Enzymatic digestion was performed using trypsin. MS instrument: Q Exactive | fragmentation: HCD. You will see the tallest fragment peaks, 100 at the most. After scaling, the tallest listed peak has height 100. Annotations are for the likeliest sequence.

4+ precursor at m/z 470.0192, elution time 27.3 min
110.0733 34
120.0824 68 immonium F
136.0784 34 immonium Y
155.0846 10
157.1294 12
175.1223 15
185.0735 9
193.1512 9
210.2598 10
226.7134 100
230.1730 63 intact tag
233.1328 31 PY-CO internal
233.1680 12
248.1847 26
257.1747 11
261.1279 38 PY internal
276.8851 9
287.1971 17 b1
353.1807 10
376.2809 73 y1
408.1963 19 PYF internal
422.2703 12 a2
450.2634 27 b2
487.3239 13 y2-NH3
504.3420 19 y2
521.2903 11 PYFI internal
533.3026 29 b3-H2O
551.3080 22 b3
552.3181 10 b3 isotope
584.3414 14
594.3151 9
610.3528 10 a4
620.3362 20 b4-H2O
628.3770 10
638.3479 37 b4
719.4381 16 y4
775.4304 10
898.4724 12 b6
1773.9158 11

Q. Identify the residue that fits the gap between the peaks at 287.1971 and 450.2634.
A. The gap comes to 163.0663. The residue that fits is tyrosine (Y), residue mass 163.0633.

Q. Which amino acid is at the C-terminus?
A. K, that is, lysine.

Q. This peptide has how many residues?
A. The peptide is 12 residues long.

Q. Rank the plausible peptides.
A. [TMT6plex]-GYTSPYFITNQK[TMT6plex]
Estimated confidence: 99%

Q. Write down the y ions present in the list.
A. y1, y2 and y4.

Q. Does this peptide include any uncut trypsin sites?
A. Missed cleavages: none.

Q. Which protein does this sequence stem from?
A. Chaperonin CPN60, mitochondrial (CPN60, P29197), residues 228 to 239; it is shared, with other genes numbering 1.